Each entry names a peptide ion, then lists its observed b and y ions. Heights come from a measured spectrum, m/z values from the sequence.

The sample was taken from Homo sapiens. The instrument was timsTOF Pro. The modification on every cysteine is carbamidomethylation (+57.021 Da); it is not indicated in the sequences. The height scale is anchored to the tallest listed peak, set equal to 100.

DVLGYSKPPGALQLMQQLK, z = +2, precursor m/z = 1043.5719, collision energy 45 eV
385.208 73 b4
548.271 100 b5
635.304 43 b6
1198.647 53 b12
1226.693 76 y11
1323.745 38 y12

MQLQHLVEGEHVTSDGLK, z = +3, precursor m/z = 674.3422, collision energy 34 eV
260.106 43 b2
373.190 65 b3
428.730 65 y8(2+)
432.245 21 y4
519.277 32 y5
521.762 68 y10(2+)
586.283 86 y11(2+)
620.325 100 y6
638.308 43 b5
651.817 42 b11(2+)
692.359 28 y13(2+)
701.351 45 b12(2+)
719.393 65 y7
751.392 17 b6
760.889 38 y14(2+)
852.904 25 b15(2+)
856.452 42 y8
881.415 38 b16(2+)
881.460 37 y16(2+)
945.489 45 y17(2+)
1042.516 26 y10
1165.567 57 b10

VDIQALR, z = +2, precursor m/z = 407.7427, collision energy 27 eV
288.203 85 y2
359.240 64 y3
487.299 100 y4
600.383 59 y5
715.410 96 y6

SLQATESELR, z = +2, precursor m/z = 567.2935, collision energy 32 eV
288.203 57 y2
417.246 49 y3
504.278 29 y4
633.320 74 y5
717.341 28 b7
734.368 58 y6
805.405 100 y7
933.464 33 y8

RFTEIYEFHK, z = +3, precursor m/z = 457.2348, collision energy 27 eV
405.224 79 b3
431.240 35 y3
534.267 100 b4
560.283 23 y4
647.351 43 b5
723.346 22 y5
810.414 28 b6